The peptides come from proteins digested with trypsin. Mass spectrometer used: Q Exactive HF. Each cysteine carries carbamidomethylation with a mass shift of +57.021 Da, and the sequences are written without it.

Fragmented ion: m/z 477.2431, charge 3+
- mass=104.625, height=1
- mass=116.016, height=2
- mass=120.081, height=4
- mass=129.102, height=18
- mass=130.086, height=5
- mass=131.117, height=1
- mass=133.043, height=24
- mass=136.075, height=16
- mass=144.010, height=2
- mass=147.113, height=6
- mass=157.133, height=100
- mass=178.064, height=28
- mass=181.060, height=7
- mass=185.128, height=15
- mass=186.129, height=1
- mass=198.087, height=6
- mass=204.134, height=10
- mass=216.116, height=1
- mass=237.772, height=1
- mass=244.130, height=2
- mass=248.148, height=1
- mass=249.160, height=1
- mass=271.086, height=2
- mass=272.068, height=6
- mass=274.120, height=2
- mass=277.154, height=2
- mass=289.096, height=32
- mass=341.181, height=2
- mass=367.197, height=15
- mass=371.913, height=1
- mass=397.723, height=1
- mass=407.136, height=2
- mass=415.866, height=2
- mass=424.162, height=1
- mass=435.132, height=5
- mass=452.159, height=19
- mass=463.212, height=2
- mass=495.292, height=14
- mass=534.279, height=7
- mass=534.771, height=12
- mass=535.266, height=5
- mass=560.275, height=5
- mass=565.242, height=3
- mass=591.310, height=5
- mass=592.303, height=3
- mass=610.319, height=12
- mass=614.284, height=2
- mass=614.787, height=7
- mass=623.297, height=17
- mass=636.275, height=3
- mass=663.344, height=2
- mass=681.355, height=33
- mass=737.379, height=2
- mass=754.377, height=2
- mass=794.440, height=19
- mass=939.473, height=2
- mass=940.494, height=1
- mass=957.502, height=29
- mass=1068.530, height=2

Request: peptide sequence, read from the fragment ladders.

The uncharged mass of the precursor at m/z 477.2431 (3+) is 1428.707 Da.

y ions: C-terminus first, starting mass water plus a proton (19.018):
y1 147.113: +128.095 = K
y2 204.134: +57.021 = G
y3 367.197: +163.063 = Y
y4 495.292: +128.095 = K
y5 610.319: +115.027 = D
y6 681.355: +71.036 = A
y7 794.440: +113.085 = L/I
y8 957.502: +163.062 = Y
End of the y ladder to MH+: 472.21 = a gap (residues unknown)

b-ion series, N-terminus onward, starting at 1.007 (a proton):
b2 185.128: +184.121 = maybe A + L/I; order not shown
b ion 636.275: +451.147 = a gap (residues unknown)

Across the two ladders, b 185.128 to the complement of y 957.502: 288.09 = maybe C(+57.02) + Q; order not shown

Combined: [184.121][288.09]YLADKYGK. These steps give only the mass of each gap. I and L are not distinguished.

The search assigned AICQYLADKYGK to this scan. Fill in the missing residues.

- AI: calculated 184.121, observed 184.121
- C(cam)Q: calculated 288.089, observed 288.09
Whole peptide: calculated 1428.707 Da, measured 1428.707.

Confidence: 0.99
Fragment annotation: 129.102 -> y1-H2O, 130.086 -> y1-NH3, 133.043 -> immonium C(cam), 136.075 -> immonium Y, 147.113 -> y1, 157.133 -> a2, 185.128 -> b2, 186.129 -> b2+i, 204.134 -> y2, 244.130 -> internal DK, 248.148 -> y4²⁺, 249.160 -> internal YL-CO, 274.120 -> internal IC, 277.154 -> internal YL, 289.096 -> internal CQ, 341.181 -> y6²⁺, 367.197 -> y3, 397.723 -> y7²⁺, 415.866 -> y10³⁺, 452.159 -> internal CQY, 495.292 -> y4, 534.279 -> y9-H2O²⁺, 534.771 -> y9-NH3²⁺, 565.242 -> internal ICQY, 592.303 -> y5-H2O, 610.319 -> y5, 614.787 -> y10-NH3²⁺, 623.297 -> y10²⁺, 636.275 -> b5, 663.344 -> y6-H2O, 681.355 -> y6, 794.440 -> y7, 957.502 -> y8, 1068.530 -> y9-NH3